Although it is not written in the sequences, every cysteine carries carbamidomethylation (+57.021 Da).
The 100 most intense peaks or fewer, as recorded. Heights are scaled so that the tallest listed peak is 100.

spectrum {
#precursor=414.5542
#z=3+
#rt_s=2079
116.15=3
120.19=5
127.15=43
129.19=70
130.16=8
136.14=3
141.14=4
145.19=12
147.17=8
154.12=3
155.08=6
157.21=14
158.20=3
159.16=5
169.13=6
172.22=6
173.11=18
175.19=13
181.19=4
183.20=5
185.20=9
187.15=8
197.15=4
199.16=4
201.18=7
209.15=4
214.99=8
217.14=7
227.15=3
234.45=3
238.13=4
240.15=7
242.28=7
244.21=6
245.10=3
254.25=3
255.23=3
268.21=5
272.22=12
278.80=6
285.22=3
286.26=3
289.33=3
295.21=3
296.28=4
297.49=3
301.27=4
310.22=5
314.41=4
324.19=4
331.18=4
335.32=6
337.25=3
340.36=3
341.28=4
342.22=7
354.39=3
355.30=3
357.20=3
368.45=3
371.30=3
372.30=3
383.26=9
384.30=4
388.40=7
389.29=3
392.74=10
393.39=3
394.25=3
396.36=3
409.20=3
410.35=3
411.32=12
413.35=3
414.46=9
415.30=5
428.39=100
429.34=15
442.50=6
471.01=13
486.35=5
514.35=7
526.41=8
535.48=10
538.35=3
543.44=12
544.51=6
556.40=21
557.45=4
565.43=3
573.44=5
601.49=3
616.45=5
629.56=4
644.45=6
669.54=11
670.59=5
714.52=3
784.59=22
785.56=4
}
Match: GDEGVDLKPGVR
Conf.: almost certain, 99%
Monoisotopic mass: 1240.6412 Da
Mass error: -0.3 ppm
Cleavages seen: 7 of 11
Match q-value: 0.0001
Observed mass: 1240.641 Da
Assignments: a(2)+ (145.19), y(1)-H2O+ (157.21), b(2)+ (173.11), y(1)+ (175.19), y(7)++ (392.74), y(4)-NH3+ (411.32), y(4)+ (428.39), y(4)+ iso1 (429.34), y(9)++ (471.01), y(10)++ (535.48), y(5)+ (556.40), y(5)+ iso1 (557.45), y(6)+ (669.54), y(6)+ iso1 (670.59), y(7)+ (784.59), y(7)+ iso1 (785.56)

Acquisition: Peptides were generated by digestion with trypsin. Spectra were acquired by HCD fragmentation. Fragment m/z values are accurate only to about 0.5.